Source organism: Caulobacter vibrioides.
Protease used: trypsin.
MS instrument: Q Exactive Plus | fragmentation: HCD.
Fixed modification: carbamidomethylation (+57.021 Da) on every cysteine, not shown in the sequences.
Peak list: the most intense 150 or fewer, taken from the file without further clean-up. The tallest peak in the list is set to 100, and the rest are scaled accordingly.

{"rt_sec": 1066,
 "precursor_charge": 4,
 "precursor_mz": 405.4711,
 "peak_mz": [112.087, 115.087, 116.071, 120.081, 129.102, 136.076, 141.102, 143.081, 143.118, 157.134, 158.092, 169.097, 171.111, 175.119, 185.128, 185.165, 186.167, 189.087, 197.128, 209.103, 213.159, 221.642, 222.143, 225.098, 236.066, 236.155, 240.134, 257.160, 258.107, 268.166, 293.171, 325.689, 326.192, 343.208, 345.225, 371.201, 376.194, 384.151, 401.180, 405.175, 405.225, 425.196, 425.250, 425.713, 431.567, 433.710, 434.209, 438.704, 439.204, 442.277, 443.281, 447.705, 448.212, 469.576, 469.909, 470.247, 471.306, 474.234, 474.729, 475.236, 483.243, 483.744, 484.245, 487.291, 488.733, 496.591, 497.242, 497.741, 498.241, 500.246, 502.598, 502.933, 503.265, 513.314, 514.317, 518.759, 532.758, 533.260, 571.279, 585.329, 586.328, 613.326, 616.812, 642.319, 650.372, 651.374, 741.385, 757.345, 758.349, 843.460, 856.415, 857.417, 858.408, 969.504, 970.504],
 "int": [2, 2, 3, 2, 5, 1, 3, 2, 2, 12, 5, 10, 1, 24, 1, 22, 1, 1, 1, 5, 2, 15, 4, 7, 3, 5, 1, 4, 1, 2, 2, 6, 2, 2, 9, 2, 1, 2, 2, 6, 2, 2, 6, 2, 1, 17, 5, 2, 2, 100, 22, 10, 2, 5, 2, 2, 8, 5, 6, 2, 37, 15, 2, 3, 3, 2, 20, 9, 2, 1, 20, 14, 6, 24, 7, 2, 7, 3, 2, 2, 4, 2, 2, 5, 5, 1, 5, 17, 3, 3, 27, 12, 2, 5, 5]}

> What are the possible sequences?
{"IVDRELQDHAPAVR": "98%"}

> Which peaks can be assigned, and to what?
112.087 -> Imm-R-NH3 | 141.102 -> int AP-CO | 143.118 -> int AV-CO | 158.092 -> y1-NH3 | 169.097 -> int AP | 171.111 -> int AV | 175.119 -> y1 | 185.165 -> a2 | 186.167 -> a2 13C | 209.103 -> int HA | 213.159 -> b2 | 221.642 -> y4++ | 222.143 -> y4++ 13C | 240.134 -> int APA | 257.160 -> y5++ | 268.166 -> int PAV | 325.689 -> y6++ | 326.192 -> y6++ 13C | 345.225 -> y3 | 371.201 -> int VDR | 401.180 -> int DRE | 425.250 -> y4-NH3 | 442.277 -> y4 | 443.281 -> y4 13C | 469.576 -> y12+++ | 469.909 -> y12+++ 13C | 470.247 -> y12+++ 13C2 | 500.246 -> int VDRE | 502.598 -> y13+++ | 502.933 -> y13+++ 13C | 503.265 -> y13+++ 13C2 | 513.314 -> y5 | 514.317 -> y5 13C | 613.326 -> b5 | 650.372 -> y6 | 651.374 -> y6 13C | 969.504 -> b8 | 970.504 -> b8 13C

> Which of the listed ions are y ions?
y1, y3, y4, y5, y6, y12 and y13.

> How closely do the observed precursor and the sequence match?
By calculation the m/z is 405.4720, which means an error of -2.1 ppm.

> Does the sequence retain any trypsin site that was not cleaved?
Number missed: 1, directly after R4.